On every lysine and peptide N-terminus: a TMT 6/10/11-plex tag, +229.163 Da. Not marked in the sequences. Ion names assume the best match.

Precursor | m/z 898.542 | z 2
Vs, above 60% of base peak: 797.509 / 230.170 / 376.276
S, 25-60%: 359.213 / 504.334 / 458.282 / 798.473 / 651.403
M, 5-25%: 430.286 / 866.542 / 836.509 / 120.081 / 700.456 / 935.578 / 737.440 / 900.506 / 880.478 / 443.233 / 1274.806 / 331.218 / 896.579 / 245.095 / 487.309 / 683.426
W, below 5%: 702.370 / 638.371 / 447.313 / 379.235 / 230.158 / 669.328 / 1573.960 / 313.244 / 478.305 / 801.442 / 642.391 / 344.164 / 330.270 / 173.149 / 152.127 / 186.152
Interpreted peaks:
376.276	y1 +K
447.313	y2 +A
504.334	y3 +G
700.456	y5 +PV
797.509	y6 +P
896.579	y7 +V
359.213	b1 +E
458.282	b2 +V
702.370	b4 +PM(+15.99)
801.442	b5 +V
900.506	b6 +V
487.309	y3-NH3
683.426	y5-NH3
1274.806	y11-CH4SO
638.371	b4-CH4SO
737.440	b5-CH4SO
836.509	b6-CH4SO
935.578	b7-CH4SO
331.218	a1
430.286	a2
866.542	parent-CH4SO++
245.095	int PM(+15.99)
344.164	int VPM(+15.99)
443.233	int VPM(+15.99)V
230.170	intact tag
Ranking: {"EVPM(+15.99)VVVPPVGAK": "99%"}
Chemical formula: C77[13C]8H144N16[15N]2O21S
Monoisotopic mass: 1795.0683 Da
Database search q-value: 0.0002
From protein: Ribosome-binding protein 1 (RRBP1, Q28298)
Stretches of unproven order: P3-M4, P9-V10

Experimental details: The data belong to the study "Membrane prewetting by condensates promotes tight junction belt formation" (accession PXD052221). The material is from Canis lupus familiaris. Sample details: strain: MDCK-II. Proteins were subjected to digestion with trypsin. MS instrument: Orbitrap Fusion Lumos.